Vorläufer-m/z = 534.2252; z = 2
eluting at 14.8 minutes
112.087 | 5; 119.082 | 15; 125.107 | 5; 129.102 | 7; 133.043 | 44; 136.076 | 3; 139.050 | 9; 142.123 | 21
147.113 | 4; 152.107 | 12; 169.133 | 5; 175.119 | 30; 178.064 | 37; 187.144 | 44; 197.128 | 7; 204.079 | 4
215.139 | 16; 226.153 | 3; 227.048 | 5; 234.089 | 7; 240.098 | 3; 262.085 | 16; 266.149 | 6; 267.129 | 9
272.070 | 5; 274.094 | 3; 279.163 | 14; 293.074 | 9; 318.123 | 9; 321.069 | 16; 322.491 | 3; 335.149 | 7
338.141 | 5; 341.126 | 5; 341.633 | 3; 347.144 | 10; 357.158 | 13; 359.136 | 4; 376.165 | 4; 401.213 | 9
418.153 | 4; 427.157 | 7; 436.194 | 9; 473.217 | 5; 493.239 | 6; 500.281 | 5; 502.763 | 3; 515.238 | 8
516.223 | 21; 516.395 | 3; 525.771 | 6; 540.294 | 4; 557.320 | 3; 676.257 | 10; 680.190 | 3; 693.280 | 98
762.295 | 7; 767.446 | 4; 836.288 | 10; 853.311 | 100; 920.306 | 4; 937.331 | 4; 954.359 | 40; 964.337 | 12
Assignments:
175.119,y1
335.149,y2
436.194,y3
267.129,y4^2
693.280,y5
347.144,y5^2
853.311,y6
427.157,y6^2
954.359,y7
215.139,b2
318.123,y2-17
515.238,y4-18
516.223,y4-17
676.257,y5-17
338.141,y5-18^2
836.288,y6-17
418.153,y6-18^2
937.331,y7-17
197.128,b2-18
357.158,b3-18
187.144,a2
234.089,internal-TC[Carbamidomethyl]-28
262.085,internal-TC[Carbamidomethyl]
293.074,internal-C[Carbamidomethyl]C[Carbamidomethyl]-28
321.069,internal-C[Carbamidomethyl]C[Carbamidomethyl]
341.126,internal-C[Carbamidomethyl]PT-18
359.136,internal-C[Carbamidomethyl]PT
112.087,imm R-17
133.043,imm C(cam)
Plausible peptides:
1. LTC[Carbamidomethyl]C[Carbamidomethyl]PTC[Carbamidomethyl]R (prob. 99%)
Modifications: carbamidomethylation on C3, carbamidomethylation on C4 and carbamidomethylation on C7
Formula: C40H70N14O14S3
Calculated mass: 1066.4358 Da
Share of listed intensity explained: 70%
Cleavages seen: 7 of 7
Precursor neutral mass: 1066.436 Da

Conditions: The spectra were recorded with HCD fragmentation. Sample: chemically synthesised peptides.